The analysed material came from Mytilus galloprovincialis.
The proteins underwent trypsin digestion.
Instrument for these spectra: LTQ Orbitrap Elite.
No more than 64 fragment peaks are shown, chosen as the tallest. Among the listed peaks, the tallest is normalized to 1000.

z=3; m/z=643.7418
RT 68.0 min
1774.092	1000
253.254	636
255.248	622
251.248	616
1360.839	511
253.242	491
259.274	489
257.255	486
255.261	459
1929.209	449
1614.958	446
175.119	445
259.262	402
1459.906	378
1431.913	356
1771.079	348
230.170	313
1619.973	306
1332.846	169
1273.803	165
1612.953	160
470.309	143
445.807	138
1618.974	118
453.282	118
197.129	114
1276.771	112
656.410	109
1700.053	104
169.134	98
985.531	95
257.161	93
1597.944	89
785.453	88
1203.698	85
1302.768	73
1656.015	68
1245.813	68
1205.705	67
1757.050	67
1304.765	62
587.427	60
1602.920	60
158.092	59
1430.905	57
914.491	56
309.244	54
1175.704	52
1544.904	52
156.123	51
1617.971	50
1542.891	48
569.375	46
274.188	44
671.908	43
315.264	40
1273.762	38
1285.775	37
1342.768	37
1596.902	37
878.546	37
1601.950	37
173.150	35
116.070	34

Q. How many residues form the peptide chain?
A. Its length is 11 residues.

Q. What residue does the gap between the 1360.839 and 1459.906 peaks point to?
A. The spacing comes out at 99.067. That corresponds to valine (V), residue mass 99.068.

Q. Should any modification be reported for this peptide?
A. Yes, it bears a TMT 6/10/11-plex tag on the N-terminus, a TMT 6/10/11-plex tag on K1 and a TMT 6/10/11-plex tag on K2.

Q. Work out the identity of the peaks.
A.
m/z 1360.839: b6
m/z 1929.209: prec
m/z 175.119: y1
m/z 1459.906: b7
m/z 1431.913: a7
m/z 230.170: intact tag
m/z 1332.846: a6
m/z 1273.803: b5
m/z 470.309: y4
m/z 453.282: y4-NH3
m/z 656.410: y6
m/z 985.531: y9
m/z 257.161: y2-NH3
m/z 785.453: y7
m/z 1656.015: b9
m/z 1245.813: a5
m/z 587.427: b1
m/z 158.092: y1-NH3
m/z 914.491: y8
m/z 569.375: y5
m/z 274.188: y2

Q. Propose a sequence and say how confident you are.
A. [+229.1629]-K[+229.1629]K[+229.1629]AEESVPVVR (very strong)

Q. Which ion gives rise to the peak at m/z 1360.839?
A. The m/z 1360.839 peak is b6, meaning the first 6 residues (KKAEES), charge 1+.

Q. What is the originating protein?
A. Uncharacterized protein (MGAL_10B016697, A0A8B6FPE6), residues 334 to 344.

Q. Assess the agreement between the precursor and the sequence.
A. Using the theoretical m/z of 643.7415, one obtains an error of +0.4 ppm.

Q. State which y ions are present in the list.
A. y1, y2, y4, y5, y6, y7, y8 and y9.